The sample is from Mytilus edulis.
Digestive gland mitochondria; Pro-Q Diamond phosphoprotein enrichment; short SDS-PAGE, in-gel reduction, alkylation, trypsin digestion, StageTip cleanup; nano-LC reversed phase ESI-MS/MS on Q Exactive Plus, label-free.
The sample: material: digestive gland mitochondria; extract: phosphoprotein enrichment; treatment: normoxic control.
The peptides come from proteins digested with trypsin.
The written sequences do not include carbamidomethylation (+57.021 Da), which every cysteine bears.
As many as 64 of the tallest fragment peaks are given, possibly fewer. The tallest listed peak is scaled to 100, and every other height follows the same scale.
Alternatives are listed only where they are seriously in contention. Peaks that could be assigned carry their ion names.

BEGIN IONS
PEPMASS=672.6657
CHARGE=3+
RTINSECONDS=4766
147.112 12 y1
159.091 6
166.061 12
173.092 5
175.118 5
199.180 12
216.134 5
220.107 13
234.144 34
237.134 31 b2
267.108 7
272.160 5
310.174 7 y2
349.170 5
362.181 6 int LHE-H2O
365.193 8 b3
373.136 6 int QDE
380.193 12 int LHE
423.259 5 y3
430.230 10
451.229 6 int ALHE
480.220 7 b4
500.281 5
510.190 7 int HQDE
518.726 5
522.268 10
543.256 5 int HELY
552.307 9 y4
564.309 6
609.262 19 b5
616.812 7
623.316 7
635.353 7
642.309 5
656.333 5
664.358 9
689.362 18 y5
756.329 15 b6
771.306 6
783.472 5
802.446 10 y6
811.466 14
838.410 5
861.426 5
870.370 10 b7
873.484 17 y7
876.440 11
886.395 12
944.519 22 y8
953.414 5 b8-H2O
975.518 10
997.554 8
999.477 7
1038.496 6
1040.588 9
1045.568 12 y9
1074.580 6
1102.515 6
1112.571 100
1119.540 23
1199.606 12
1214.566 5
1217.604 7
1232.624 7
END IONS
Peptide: VHQDEFNTTAALHELYK
Confidence in the match: firm
Mods: none
Precursor error: +0.2 ppm
Intensity explained: 36%
Bond coverage: 15 of 16
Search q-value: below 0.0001
Protein match: PLXNA (MEDL_1020, A0A8S3PQ76)
Location: 1435-1451
Order not fixed by the main ion series: V1-H2